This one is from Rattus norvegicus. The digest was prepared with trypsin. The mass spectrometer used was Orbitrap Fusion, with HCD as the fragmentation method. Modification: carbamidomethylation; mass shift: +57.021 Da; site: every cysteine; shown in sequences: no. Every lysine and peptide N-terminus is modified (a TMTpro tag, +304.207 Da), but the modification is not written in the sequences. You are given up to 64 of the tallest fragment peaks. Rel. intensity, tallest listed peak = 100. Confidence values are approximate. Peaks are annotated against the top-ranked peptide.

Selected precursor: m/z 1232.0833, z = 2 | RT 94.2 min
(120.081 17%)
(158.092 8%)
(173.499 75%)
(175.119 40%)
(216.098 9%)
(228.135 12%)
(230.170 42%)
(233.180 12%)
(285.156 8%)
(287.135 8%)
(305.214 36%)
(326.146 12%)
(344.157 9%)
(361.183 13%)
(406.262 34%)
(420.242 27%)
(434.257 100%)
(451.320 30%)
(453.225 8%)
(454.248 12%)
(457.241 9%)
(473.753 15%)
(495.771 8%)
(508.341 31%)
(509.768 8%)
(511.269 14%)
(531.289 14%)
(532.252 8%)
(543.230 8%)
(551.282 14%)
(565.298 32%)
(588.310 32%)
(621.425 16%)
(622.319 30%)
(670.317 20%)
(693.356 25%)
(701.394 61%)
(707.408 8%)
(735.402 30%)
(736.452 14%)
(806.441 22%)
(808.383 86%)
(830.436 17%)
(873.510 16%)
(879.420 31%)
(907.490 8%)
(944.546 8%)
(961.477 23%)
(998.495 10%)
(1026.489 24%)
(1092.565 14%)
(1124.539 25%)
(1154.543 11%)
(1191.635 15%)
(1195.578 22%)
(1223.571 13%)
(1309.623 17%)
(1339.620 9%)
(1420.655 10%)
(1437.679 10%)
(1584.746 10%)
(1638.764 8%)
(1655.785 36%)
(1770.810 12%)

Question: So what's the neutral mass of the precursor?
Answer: M = (m/z − 1.00728) × 2 = 2462.152 Da.

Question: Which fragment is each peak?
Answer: 175.12 y1 +R | 361.18 y3 +GE | 531.29 y5 +GL | 588.31 y6 +G | 701.39 y7 +L | 830.44 y8 +E | 961.48 y9 +M | 1124.54 y10 +Y | 1195.58 y11 +A | 1309.62 y12 +N | 1437.68 y13 +Q | 1584.75 y14 +F | 1655.79 y15 +A | 1770.81 y16 +D | 434.26 b1 +E | 565.30 b2 +M | 693.36 b3 +Q | 808.38 b4 +D | 879.42 b5 +A | 1026.49 b6 +F | 1154.54 b7 +Q | 1339.62 b9 +NA | 158.09 y1-NH3 | 287.14 y2-NH3 | 344.16 y3-NH3 | 457.24 y4-NH3 | 1420.66 y13-NH3 | 1638.76 y15-NH3 | 406.26 a1 | 998.50 a6 | 1223.57 precursor-NH3++ | 228.14 int. LGG | 285.16 int. GGLG | 120.08 immonium F | 305.21 whole tag

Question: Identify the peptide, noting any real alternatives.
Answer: EMQDAFQNAYMELGGLGER 99%

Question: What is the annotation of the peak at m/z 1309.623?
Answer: m/z: 1309.623 | Ion: y12 | Description: the last 12 residues (NAYMELGGLGER), charge 1+